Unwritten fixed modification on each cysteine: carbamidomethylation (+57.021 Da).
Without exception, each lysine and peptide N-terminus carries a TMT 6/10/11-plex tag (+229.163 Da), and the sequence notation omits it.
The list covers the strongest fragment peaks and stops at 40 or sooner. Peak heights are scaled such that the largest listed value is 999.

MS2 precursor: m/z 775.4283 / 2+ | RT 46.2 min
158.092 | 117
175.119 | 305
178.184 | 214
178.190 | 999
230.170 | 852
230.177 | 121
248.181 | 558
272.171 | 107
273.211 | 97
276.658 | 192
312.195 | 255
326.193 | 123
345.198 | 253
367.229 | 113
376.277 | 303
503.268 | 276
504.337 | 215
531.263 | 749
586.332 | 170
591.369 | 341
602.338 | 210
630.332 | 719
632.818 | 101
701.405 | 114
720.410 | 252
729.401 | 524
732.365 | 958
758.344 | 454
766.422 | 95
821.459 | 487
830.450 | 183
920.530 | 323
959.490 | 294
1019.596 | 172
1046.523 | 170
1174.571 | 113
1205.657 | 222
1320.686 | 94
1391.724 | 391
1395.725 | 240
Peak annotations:
376.277,y(1)+
504.337,y(2)+
591.369,y(3)+
720.410,y(4)+
821.459,y(5)+
920.530,y(6)+
1019.596,y(7)+
1205.657,y(9)+
345.198,b(1)+
531.263,b(3)+
630.332,b(4)+
729.401,b(5)+
830.450,b(6)+
959.490,b(7)+
1046.523,b(8)+
1174.571,b(9)+
503.268,a(3)+
602.338,a(4)+
701.405,a(5)+
766.422,precursor-H2O++
230.170,tag ion
Assignment: N(deam)GEVVTESQK, probability 0.99
Formula: C60[13C]8H114N14[15N]2O24
Calculated mass: 1548.8401 Da
Precursor mass error: +1.3 ppm
Cleavages seen: 8 of 9
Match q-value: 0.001
Source protein: Peripherin (PRPH, P41219)
Neutral mass: 1548.842 Da
Residues whose order the peaks leave open: G2-E3

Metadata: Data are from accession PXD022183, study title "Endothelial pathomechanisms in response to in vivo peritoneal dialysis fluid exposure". The specimen is from Homo sapiens. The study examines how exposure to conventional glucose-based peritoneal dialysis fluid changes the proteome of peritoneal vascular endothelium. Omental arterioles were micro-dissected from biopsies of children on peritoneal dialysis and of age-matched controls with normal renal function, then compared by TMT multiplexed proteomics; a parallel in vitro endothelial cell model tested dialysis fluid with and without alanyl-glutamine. Digested with trypsin. The measurements used Q Exactive as the mass spectrometer and HCD for fragmentation.